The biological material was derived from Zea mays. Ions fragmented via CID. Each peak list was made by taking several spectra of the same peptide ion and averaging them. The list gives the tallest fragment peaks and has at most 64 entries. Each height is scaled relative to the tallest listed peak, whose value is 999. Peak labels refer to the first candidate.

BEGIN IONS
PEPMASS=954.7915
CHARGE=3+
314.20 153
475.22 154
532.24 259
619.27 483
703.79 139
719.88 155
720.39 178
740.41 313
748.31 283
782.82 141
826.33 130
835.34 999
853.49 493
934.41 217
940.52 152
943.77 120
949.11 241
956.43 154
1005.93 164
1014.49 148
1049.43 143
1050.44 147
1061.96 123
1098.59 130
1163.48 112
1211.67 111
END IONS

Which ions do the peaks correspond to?
475.22 y4 | 532.24 y5 +G | 619.27 y6 +S | 748.31 y7 +E | 835.34 y8 +S | 934.41 y9 +V | 1049.43 y10 +D | 1163.48 y11 +N | 703.79 y13^2 +EN | 782.82 y15^2 +SA | 826.33 y16^2 +S | 1061.96 y21^2 | 314.20 b3 +LVT | 740.41 b7 | 853.49 b8 +I | 940.52 b9 +S | 1098.59 b11 +GT | 1211.67 b12 +L | 949.11 parent-NH3^3 | 1050.44 y10 13C

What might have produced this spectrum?
1) LVTPSEIISGTLSSAENNDVSESGGENR | secure, 99%